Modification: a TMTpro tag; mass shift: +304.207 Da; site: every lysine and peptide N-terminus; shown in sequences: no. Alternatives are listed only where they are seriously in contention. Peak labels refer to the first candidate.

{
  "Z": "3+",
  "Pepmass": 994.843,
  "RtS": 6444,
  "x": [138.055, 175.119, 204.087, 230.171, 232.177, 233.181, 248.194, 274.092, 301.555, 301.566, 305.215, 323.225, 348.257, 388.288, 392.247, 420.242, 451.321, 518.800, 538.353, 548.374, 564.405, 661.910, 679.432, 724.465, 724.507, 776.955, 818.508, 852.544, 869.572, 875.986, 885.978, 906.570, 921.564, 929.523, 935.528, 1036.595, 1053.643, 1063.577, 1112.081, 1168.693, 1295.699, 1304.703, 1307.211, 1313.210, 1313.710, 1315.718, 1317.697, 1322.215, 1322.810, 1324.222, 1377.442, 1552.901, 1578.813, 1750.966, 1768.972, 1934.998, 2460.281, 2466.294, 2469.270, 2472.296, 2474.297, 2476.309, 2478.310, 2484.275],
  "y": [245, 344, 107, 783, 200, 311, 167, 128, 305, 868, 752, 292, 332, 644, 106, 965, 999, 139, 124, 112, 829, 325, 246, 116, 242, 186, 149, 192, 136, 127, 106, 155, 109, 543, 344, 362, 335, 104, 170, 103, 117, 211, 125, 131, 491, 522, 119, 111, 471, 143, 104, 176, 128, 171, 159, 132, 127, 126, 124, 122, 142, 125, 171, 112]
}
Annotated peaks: {"y1": 451.321, "y2": 564.405, "y3": 679.432, "y5": 906.570, "y6": 1053.643, "y9": 1322.810, "y9++": 661.910, "y11": 1552.901, "y11++": 776.955, "b1": 420.242, "b2": 852.544, "y4-NH3": 818.508, "y13-H3PO4": 1750.966, "y13-H3PO4++": 875.986, "b3-H3PO4": 921.564, "b4-H3PO4": 1036.595, "b4-H3PO4++": 518.800, "a1": 392.247, "tag ion": 305.215}
Proposed sequence: DKS(ph)DS(ph)ETEGLVFARDLK
Confidence: 0.98
Modified residues: phosphorylation on S3 and phosphorylation on S5; Backbone bonds with an ion: 9 of 16; Source protein: Erythrocyte membrane protein band 4.1 like 1 (Epb41l1, E9PV14); Stretches of unproven order: S3-E6, T7-E8, G9-V11, A13-R14

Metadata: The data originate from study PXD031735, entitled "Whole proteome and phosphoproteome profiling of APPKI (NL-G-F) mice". Source organism: Mus musculus. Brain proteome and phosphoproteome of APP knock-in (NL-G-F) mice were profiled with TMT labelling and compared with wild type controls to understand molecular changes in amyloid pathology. Experimental condition: material: brain. Proteolytic enzyme: trypsin. Acquisition details: instrument Q Exactive HF, fragmentation HCD.